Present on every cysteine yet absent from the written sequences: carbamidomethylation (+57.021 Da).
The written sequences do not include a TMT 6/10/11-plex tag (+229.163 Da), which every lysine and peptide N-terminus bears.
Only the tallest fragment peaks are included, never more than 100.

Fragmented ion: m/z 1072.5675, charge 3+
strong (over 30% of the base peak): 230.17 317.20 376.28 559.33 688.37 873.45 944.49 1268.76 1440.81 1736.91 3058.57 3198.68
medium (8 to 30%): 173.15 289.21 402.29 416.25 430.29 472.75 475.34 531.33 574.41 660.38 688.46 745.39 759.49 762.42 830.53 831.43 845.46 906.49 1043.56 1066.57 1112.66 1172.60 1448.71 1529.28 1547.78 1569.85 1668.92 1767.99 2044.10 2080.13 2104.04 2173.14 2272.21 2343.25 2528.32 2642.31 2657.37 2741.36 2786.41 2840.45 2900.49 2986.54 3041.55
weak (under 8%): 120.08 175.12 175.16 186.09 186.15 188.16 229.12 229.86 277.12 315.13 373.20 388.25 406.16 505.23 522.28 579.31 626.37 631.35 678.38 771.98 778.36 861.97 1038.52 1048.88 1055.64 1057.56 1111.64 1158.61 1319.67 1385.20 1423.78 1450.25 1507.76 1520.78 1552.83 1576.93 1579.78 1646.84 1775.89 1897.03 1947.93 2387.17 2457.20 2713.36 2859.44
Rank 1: SLEEGQAVEFEVVEGDRGPQAANVVK
Conf.: 99%
Close rivals: none close
Precursor mass error: -2.1 ppm | Share of listed intensity explained: 71% | Cleavages seen: 23 of 25 | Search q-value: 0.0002 | Protein match: Cold shock protein CspA (cspA, Q7A2R8) | Residues: 40-65 | Measured neutral mass: 3214.681 Da | Order taken from the database: G15-D16, P19-Q20
Peak labels: 376.28 (y1 +K), 475.34 (y2 +V), 574.41 (y3 +V), 688.46 (y4 +N), 759.49 (y5 +A), 830.53 (y6 +A), 1055.64 (y8 +PQ), 1112.66 (y9 +G), 1268.76 (y10 +R), 1440.81 (y12 +GD), 1569.85 (y13 +E), 1668.92 (y14 +V), 1767.99 (y15 +V), 1897.03 (y16 +E), 2044.10 (y17 +F), 2173.14 (y18 +E), 2272.21 (y19 +V), 2343.25 (y20 +A), 2528.32 (y22 +GQ), 2657.37 (y23 +E), 2786.41 (y24 +E), 1450.25 (y25++ +L), 317.20 (b1 +S), 430.29 (b2 +L), 559.33 (b3 +E), 688.37 (b4 +E), 745.39 (b5 +G), 873.45 (b6 +Q), 944.49 (b7 +A), 1043.56 (b8 +V), 1172.60 (b9 +E), 1319.67 (b10 +F), 1448.71 (b11 +E), 1547.78 (b12 +V), 1646.84 (b13 +V), 1775.89 (b14 +E), 1947.93 (b16 +GD), 2104.04 (b17 +R), 2457.20 (b21), 2642.31 (b23 +AN), 2741.36 (b24 +V), 2840.45 (b25 +V), 626.37 (y10-NH3++), 1423.78 (y12-NH3), 1552.83 (y13-NH3), 1385.20 (y24-NH3++), 289.21 (a1), 402.29 (a2), 531.33 (a3), 660.38 (a4), 845.46 (a6), 2713.36 (a24), 1066.57 (precursor-H2O+++), 186.09 (GQ internal), 229.12 (VE internal), 277.12 (EF internal), 315.13 (EGQ internal), 406.16 (EFE internal), 505.23 (VEFE internal), 120.08 (F immonium), 230.17 (cleaved tag)

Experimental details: The biological material was derived from Staphylococcus aureus. Recorded for this sample: tmt mix: ticagrelor doses and temperatures (2D thermal proteome profiling). The proteins underwent trypsin digestion. The spectra were recorded on Q Exactive.